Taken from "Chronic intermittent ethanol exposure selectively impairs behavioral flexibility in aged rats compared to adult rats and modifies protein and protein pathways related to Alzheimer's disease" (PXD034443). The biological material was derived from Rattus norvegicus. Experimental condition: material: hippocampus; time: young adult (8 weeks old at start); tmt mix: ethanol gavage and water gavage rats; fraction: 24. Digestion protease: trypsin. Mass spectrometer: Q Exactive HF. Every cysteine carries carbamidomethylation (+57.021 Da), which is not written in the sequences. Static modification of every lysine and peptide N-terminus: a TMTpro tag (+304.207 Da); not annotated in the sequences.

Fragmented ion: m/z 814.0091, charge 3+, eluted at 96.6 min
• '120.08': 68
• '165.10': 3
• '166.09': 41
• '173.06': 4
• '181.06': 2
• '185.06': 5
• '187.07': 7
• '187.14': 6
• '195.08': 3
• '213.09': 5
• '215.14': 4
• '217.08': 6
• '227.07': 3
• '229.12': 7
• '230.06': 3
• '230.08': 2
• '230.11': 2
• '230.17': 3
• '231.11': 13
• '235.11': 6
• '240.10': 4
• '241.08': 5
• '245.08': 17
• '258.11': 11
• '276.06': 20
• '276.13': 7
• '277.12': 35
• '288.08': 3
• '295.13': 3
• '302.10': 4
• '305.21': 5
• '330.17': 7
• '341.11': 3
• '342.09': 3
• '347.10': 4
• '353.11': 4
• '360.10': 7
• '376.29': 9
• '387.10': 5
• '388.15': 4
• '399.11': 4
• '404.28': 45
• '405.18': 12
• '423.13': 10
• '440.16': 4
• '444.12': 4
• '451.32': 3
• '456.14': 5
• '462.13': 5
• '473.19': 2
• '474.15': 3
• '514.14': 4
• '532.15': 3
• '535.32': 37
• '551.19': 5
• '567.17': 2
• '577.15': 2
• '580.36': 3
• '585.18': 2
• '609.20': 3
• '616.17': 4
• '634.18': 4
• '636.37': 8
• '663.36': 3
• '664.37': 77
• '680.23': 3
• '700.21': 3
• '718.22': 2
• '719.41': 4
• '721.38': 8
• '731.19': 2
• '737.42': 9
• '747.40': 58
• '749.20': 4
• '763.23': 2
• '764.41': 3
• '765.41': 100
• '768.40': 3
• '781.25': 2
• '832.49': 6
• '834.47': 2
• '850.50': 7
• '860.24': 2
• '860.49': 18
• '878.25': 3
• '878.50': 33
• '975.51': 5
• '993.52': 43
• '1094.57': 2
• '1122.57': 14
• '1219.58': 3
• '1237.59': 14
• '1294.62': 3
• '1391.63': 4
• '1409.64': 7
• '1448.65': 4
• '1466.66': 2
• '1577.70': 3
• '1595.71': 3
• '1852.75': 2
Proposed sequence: VMETLDEDGDGECDFQEF (near certain, 99%)
Modified residues: only the fixed ones | Molecular formula: C96[13C]7H151N21[15N]2O41S2 | Bonds covered: 14 of 17 | Organism: Rattus norvegicus | Stretches of unproven order: C13-Q16
Ion assignments: 120.08 is immonium F, 166.09 is y1, 173.06 is int(DG), 187.07 is int(GE), 187.14 is int(TL-CO), 215.14 is int(TL), 217.08 is int(DE-CO), 227.07 is int(DE-H2O), 229.12 is int(LD), 230.08 is int(GDG), 230.11 is int(QE-CO), 240.10 is int(QE-H2O), 245.08 is int(DE), 258.11 is int(QE), 276.06 is int(CD), 276.13 is int(FQ), 277.12 is y2-H2O, 288.08 is int(DGD), 295.13 is y2, 302.10 is int(EDG), 305.21 is tag ion, 330.17 is int(TLD), 342.09 is int(DED-H2O), 347.10 is int(GEC), 360.10 is int(DED), 376.29 is a1, 404.28 is b1, 405.18 is y3-H2O, 423.13 is int(CDF), 462.13 is int(DGEC), 473.19 is int(LDED), 535.32 is b2, 551.19 is int(CDFQ), 636.37 is a3, 664.37 is b3, 737.42 is a4, 747.40 is b4-H2O, 765.41 is b4, 850.50 is a5, 860.49 is b5-H2O, 878.50 is b5, 975.51 is b6-H2O, 993.52 is b6, 1094.57 is a7, 1122.57 is b7, 1219.58 is b8-H2O, 1237.59 is b8, 1294.62 is b9, 1391.63 is b10-H2O, 1409.64 is b10, 1448.65 is b11-H2O, 1466.66 is b11, 1577.70 is b12-H2O, 1595.71 is b12, 1852.75 is b14-H2O